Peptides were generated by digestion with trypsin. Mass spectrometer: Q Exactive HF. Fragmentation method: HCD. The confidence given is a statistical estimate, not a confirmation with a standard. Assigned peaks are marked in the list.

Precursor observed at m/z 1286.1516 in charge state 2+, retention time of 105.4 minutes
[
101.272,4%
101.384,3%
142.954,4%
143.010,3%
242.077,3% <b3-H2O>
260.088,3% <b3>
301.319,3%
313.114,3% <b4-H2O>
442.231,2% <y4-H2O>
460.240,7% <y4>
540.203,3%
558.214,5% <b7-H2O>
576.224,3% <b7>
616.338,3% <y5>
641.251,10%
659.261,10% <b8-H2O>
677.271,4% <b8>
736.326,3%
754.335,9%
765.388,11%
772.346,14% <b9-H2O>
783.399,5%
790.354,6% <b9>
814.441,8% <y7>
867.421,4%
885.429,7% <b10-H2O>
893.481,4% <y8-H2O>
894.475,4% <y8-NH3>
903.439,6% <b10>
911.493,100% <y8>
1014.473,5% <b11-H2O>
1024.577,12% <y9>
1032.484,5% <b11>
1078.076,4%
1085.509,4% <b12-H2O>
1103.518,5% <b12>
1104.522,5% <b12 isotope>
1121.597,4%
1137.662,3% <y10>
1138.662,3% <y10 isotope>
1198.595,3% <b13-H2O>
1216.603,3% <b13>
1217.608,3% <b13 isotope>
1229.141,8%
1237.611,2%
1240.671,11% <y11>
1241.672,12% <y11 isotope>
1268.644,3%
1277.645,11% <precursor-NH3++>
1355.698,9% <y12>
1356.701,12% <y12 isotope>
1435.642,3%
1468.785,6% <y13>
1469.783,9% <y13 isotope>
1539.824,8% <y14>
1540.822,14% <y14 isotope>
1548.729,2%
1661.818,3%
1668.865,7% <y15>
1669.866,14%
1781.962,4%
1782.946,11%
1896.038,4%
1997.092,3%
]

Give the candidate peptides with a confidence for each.
1. DGSASGTTLLEALDCILPPTRPTDK, very high

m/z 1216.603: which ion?
That's b13 at m/z 1216.603, in other words the first 13 residues (DGSASGTTLLEAL), charge 1+.

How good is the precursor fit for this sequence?
Theoretical m/z = 1286.1522, thus error = -0.4 ppm.

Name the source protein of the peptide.
Elongation factor 1-alpha 1 (Eef1a1, P10126), residues 220 to 244.

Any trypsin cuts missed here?
None present.